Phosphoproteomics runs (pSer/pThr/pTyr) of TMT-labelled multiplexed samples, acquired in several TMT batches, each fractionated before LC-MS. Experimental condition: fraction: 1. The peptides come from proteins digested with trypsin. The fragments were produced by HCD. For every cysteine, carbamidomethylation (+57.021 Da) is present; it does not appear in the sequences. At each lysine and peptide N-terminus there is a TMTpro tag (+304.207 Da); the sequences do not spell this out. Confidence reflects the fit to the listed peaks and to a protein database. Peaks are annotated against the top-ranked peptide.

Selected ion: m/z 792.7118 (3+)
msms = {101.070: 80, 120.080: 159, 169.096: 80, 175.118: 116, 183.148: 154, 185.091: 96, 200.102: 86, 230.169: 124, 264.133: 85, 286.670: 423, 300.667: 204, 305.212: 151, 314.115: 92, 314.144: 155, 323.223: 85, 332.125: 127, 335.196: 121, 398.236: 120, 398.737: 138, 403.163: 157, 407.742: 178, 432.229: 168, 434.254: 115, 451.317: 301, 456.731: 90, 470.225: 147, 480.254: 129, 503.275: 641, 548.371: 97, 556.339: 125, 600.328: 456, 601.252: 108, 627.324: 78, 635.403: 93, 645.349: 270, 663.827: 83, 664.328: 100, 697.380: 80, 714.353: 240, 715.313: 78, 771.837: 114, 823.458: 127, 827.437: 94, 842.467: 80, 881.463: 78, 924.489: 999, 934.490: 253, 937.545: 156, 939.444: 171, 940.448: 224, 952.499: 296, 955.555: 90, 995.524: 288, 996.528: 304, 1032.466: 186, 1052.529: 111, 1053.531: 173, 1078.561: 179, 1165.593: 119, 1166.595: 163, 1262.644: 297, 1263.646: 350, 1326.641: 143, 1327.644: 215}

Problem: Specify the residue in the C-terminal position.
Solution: Residue: arginine (R).

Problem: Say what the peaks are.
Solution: 175.118: y1 +R, 480.254: y4 +GFT, 627.324: y5 +F, 714.353: y6 +S, 827.437: y7 +I, 924.489: y8 +P, 995.524: y9 +A, 1326.641: y12 +PSM[+15.9949], 663.827: y12^2, 434.254: b1 +E, 601.252: b2 +S[+79.9663], 1078.561: y10-64, 1165.593: y11-64, 1262.644: y12-64, 503.275: b2-98, 600.328: b3-98, 697.380: b4-98, 881.463: b6-98, 952.499: b7-98, 1032.466: b7-18, 314.115: internal PSM[+15.9949]-18, 332.125: internal PSM[+15.9949], 403.163: internal APSM[+15.9949], 120.080: F immonium, 305.212: cleaved tag, 664.328: y12^2 iso1, 996.528: y9 iso1, 1166.595: y11-64 iso1, 1263.646: y12-64 iso1, 1327.644: y12 iso1

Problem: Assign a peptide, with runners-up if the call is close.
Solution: ES[+79.9663]PPPSAPSM[+15.9949]APISFGFTR (99%)

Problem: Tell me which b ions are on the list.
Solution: b1 and b2.